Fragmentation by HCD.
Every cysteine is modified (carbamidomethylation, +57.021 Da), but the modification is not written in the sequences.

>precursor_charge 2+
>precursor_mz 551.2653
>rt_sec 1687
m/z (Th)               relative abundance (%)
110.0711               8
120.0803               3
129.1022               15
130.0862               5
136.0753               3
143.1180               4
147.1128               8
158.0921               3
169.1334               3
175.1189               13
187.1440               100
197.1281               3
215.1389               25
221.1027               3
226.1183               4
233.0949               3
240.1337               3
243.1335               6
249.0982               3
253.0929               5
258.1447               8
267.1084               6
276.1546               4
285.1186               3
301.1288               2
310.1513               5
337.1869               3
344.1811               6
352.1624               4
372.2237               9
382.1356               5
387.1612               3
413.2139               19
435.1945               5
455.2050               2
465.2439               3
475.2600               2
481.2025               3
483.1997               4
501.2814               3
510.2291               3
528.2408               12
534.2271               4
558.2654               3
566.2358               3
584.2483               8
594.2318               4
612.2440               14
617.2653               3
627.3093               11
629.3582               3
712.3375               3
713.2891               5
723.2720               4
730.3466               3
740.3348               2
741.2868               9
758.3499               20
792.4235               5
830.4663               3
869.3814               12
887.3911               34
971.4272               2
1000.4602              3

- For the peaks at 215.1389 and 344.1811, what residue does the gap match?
  The match is glutamate (E): gap 129.0422, residue mass 129.0426.

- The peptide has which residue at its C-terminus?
  Lysine, K.

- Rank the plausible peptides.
  TLEMVN(+0.98)HEK (confident, 99%)

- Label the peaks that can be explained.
  a2	187.1440
y7	887.3911
b2	215.1389
y6	758.3499
y3	413.2139
y1-H2O	129.1022
y7-H2O	869.3814
y4	528.2408
y5	627.3093
imm. H	110.0711
y1	147.1128
y2-H2O	258.1447
internal-HE	267.1084
internal-LE	243.1335
b3	344.1811
internal-N(+0.98)H	253.0929
y7-H2O++	435.1945
y1-NH3	130.0862
internal-N(+0.98)HE	382.1356
internal-VN(+0.98)H	352.1624
y2	276.1546
internal-MVN(+0.98)H	483.1997
internal-VN(+0.98)HE	481.2025
y4-H2O	510.2291
internal-HE-H2O	249.0982
b2-H2O	197.1281
y6-H2O	740.3348

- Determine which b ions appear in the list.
  b2 and b3.

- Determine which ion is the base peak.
  You are looking at a2 at m/z 187.1440, which corresponds to the first 2 residues (TL), charge 1+, minus CO.

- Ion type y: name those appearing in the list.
  y1, y2, y3, y4, y5, y6 and y7.